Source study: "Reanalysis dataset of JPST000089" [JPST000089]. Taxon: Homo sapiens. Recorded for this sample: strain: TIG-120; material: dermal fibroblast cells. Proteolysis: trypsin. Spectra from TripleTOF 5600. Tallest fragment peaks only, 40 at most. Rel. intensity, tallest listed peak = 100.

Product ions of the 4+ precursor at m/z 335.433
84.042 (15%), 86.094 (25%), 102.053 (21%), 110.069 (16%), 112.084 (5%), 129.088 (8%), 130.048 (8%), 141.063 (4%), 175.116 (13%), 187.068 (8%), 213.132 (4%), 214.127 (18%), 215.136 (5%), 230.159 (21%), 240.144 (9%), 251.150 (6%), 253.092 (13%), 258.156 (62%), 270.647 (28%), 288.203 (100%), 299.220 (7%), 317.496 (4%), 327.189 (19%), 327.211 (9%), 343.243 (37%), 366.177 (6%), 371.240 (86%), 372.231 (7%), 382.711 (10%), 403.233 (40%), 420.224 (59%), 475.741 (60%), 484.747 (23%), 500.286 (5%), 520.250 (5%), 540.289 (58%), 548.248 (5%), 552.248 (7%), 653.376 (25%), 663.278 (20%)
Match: RTLEGELHDLR, 0.99
Modified residues: none
Intensity explained: 84%
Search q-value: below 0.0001
Protein match: Prelamin-A/C (LMNA, P02545)
Residues the ladder does not order: R1-T2, G5-E6
Matched peaks: L/I immonium at 86.094, E immonium at 102.053, H immonium at 110.069, y1 at 175.116, a2 at 230.159, b2-H2O at 240.144, int LH at 251.150, int HD at 253.092, b2 at 258.156, y4(2+) at 270.647, y2 at 288.203, y5(2+) at 327.189, a3 at 343.243, int LHD at 366.177, b3 at 371.240, y6-H2O(2+) at 382.711, y3 at 403.233, y7(2+) at 420.224, y8-H2O(2+) at 475.741, y8(2+) at 484.747, b4 at 500.286, y4 at 540.289, y5 at 653.376